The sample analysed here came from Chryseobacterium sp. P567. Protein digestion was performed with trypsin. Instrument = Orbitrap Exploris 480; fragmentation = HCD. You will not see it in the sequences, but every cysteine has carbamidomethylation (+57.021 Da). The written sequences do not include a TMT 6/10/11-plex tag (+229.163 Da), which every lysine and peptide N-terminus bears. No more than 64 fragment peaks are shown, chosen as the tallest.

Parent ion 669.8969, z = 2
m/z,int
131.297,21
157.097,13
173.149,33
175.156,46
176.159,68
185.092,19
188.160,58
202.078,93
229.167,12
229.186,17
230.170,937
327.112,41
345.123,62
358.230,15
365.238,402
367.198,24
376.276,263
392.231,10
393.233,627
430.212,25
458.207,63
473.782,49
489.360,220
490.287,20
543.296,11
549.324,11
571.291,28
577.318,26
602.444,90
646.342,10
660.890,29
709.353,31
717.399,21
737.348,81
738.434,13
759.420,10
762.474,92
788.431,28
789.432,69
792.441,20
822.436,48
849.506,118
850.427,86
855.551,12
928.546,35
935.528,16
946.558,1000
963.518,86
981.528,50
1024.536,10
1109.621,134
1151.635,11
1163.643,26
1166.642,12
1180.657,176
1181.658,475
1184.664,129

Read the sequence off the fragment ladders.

The precursor, m/z 669.8969 with charge state 2+, has neutral mass 1337.779 Da.

The y series is read from the C-terminus and starts from water plus a proton (19.018):
y1 376.276: +357.258 = K(+229.16)
y2 489.360: +113.084 = L/I
y3 602.444: +113.084 = L/I
y4 762.474: +160.030 = C(+57.02)
y5 849.506: +87.032 = S
y6 946.558: +97.052 = P
Step from the final y ion to the whole peptide (MH+): 392.23 = Y with the terminal +229.16

b series, read from the N-terminus, beginning at a proton (1.007):
b1 393.233: +392.226 = Y with the terminal +229.16
b2 490.287: +97.054 = P
b3 577.318: +87.031 = S
b4 737.348: +160.030 = C(+57.02)
b5 850.427: +113.079 = L/I
b6 963.518: +113.091 = L/I
From: last b ion; to: whole peptide (MH+ - H2O); difference: 357.26 = K(+229.16)

The matched peptide is YPSCILK, calculated mass 1337.778 Da. These steps cannot tell L from I.

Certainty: confident
Annotation:
- 157.10: internal PS-CO
- 185.09: internal PS
- 230.17: cleaved tag
- 327.11: internal PSC-H2O
- 345.12: internal PSC
- 365.24: a1
- 376.28: y1
- 393.23: b1
- 458.21: internal PSCI
- 473.78: y6^2
- 489.36: y2
- 490.29: b2
- 549.32: a3
- 571.29: internal PSCIL
- 577.32: b3
- 602.44: y3
- 660.89: parent-H2O^2
- 709.35: a4
- 737.35: b4
- 762.47: y4
- 822.44: a5
- 849.51: y5
- 850.43: b5
- 928.55: y6-H2O
- 935.53: a6
- 946.56: y6
- 963.52: b6